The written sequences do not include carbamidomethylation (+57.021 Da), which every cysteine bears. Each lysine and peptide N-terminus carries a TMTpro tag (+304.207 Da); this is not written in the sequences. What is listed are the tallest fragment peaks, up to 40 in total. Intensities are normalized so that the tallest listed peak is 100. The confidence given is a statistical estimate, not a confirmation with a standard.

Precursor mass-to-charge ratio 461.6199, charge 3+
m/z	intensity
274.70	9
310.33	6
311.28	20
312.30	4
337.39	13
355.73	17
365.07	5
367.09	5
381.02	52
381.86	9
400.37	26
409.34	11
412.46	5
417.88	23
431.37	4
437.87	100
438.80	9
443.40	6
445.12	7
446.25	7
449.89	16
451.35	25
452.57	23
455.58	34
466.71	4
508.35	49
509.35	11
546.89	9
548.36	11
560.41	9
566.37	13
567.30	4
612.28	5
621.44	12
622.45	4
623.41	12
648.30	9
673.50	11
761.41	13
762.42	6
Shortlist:
  LMVNLGK (80%)
Measured neutral mass: 1381.838 Da
Assigned peaks:
451.35  y1
508.35  y2
621.44  y3
311.28  y3++
417.88  y5++
648.30  b3
466.71  b6++
455.58  parent-H2O+++
509.35  y2 M+1
622.45  y3 M+1

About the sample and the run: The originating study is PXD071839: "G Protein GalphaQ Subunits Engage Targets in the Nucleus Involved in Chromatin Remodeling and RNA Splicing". The sample was obtained from Homo sapiens. Conditions of this sample: strain: HEK293A; material: cells; extract: streptavidin pulldown of biotinylated proteins; multiplexed conditions: Galphaq(Q209L)-TurboID, Galphaq(wild type)-TurboID, TurboID-CaaX control. Proteins were subjected to digestion with trypsin. Which instrument and fragmentation? Orbitrap Fusion and CID. Fragment masses are of low resolution, good to about 0.5 m/z.